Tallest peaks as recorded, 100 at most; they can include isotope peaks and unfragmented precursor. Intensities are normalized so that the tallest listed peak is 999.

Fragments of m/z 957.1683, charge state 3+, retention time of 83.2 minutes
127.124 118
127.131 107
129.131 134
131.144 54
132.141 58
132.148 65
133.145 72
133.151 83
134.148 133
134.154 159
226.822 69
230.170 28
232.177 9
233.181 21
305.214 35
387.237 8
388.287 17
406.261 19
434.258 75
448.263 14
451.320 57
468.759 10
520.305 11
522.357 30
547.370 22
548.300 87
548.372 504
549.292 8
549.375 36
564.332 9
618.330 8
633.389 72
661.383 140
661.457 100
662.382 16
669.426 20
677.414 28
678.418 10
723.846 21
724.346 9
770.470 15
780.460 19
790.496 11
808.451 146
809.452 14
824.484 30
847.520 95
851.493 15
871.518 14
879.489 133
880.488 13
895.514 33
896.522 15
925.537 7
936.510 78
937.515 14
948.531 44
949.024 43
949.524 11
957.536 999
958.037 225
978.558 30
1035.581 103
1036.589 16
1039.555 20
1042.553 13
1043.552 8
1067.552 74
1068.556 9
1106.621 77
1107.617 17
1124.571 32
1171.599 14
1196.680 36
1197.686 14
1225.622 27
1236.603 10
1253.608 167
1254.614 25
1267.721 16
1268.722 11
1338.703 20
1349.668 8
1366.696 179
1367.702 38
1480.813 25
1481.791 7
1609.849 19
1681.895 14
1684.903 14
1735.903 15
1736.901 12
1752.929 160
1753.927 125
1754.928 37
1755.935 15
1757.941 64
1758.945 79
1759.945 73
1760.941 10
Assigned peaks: reporter ion (134.154), reporter ion (129.131), reporter ion (134.148), reporter ion (127.124), reporter ion (127.131), reporter ion (133.151), reporter ion (133.145), reporter ion (132.148), reporter ion (132.141), y1 (451.320), reporter ion (131.144), y8 (1196.680), intact tag (305.214), b6 (895.514), y2 (522.357), b7-CH4SO (978.558), b5 (824.484), b4 (677.414), y3 (669.426), b1 (406.261), y9 (1267.721), y4 (770.470), b6 M+1 (896.522), b8 (1171.599), y8 M+1 (1197.686), y5 (871.518), b7 (1042.553), y9 M+1 (1268.722), b4 M+1 (678.418), b3 (564.332), b7 M+1 (1043.552)
Match: [TMTpro]-TGTLFAM[Oxidation]EQM[Oxidation]GVAPDLTTFAK[TMTpro]
Confidence in the match: fairly high, 90%
Lower-ranked matches: none
Molecular formula: C115[13C]14H207N25[15N]4O39S2; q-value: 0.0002; Order not fixed by the main ion series: G2-T3, Q9-V12, P14-L16

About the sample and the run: Protein digestion was performed with trypsin. The spectra were recorded on Orbitrap Fusion Lumos.